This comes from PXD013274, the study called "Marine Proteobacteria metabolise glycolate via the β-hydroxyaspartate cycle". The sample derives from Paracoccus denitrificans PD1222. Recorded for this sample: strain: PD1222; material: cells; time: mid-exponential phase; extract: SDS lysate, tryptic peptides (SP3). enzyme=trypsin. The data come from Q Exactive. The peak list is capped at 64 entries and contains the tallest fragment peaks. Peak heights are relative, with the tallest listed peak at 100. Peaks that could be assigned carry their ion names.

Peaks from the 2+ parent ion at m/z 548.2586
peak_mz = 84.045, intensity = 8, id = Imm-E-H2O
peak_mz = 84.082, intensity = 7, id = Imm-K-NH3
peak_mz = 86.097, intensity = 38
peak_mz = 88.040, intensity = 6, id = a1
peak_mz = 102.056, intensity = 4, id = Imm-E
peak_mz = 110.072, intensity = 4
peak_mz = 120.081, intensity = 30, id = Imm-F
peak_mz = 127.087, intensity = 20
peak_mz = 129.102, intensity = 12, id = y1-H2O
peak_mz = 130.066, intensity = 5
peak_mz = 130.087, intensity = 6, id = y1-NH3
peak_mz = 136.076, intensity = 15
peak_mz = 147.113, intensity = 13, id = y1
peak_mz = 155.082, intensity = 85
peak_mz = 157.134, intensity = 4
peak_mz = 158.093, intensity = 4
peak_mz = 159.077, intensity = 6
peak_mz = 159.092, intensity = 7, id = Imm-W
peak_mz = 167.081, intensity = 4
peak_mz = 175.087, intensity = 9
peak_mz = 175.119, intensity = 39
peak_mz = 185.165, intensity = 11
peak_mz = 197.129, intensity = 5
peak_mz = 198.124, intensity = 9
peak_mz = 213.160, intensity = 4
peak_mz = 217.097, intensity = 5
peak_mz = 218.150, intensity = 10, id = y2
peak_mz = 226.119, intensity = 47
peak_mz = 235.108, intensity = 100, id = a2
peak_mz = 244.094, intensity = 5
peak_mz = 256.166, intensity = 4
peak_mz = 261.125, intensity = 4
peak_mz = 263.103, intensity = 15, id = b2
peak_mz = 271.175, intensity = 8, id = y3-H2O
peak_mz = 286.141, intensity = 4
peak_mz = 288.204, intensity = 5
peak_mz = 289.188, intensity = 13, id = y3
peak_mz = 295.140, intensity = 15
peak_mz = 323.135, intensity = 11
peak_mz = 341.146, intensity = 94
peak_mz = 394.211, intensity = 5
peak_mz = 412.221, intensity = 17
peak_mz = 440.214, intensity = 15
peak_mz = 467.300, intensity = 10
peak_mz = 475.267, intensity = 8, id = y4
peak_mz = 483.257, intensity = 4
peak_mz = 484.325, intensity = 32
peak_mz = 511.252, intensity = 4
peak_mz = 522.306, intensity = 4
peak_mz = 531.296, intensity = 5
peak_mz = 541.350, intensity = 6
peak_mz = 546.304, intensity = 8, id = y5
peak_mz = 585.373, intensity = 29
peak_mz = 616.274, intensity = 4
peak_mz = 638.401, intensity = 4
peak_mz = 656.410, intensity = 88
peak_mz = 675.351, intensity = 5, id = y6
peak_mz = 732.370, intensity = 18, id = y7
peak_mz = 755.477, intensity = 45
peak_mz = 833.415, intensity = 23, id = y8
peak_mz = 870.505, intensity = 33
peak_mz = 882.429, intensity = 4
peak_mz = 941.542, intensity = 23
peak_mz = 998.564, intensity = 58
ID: DFTGEAWAAK
ID confidence: 99%
Modifications: none | Calculated monoisotopic mass: 1094.5033 Da | Mass error: -0.6 ppm | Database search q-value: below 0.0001 | Source protein: Energy-dependent translational throttle protein EttA (ettA, A1B3K6) | Organism: Paracoccus denitrificans | Measured neutral mass: 1094.503 Da | Order not fixed by the main ion series: D1-F2